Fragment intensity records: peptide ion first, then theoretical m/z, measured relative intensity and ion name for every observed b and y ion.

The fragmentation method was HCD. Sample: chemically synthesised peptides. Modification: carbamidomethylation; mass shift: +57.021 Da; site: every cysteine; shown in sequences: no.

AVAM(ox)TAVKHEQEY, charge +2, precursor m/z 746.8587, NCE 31
171.1128	87 b2
182.0812	28 y1
242.1499	77 b3
311.1237	8 y2
389.1853	17 b4
439.1823	13 y3
490.2330	22 b5
502.2458	6 y8(2+)
527.7711	15 b10(2+)
552.7697	7 y9(2+)
561.2701	13 b6
591.8004	43 b11(2+)
656.3217	60 b12(2+)
660.3385	8 b7
661.8059	100 y11(2+)
705.2839	53 y5
711.3401	16 y12(2+)
833.3788	63 y6
932.4472	45 y7
1003.4843	48 y8
1054.5350	17 b10
1104.5320	58 y9
1251.5674	15 y10
1322.6045	24 y11

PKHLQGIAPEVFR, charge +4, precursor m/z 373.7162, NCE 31
175.1190	53 y1
211.1315	3 y3(2+)
226.1550	7 b2
302.6819	1 b5(2+)
322.1874	97 y2
324.1792	10 y5(2+)
331.1927	7 b6(2+)
363.2139	4 b3
387.7347	31 b7(2+)
421.2558	100 y3
423.2532	81 b8(2+)
471.7796	7 b9(2+)
476.2980	5 b4
536.3009	3 b10(2+)
550.2984	35 y4
604.3566	8 b5
647.3511	7 y5
661.3780	8 b6
774.4621	8 b7
845.4992	13 b8

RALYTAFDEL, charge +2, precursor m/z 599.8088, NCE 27
132.1019	47 y1
261.1445	13 y2
303.1739	1 b5(2+)
338.6925	5 b6(2+)
341.2296	10 b3
376.1714	9 y3
412.2267	3 b7(2+)
469.7402	10 b8(2+)
504.2929	20 b4
523.2399	4 y4
534.2615	4 b9(2+)
605.3406	30 b5
676.3777	100 b6
823.4461	66 b7
938.4730	93 b8
1067.5156	59 b9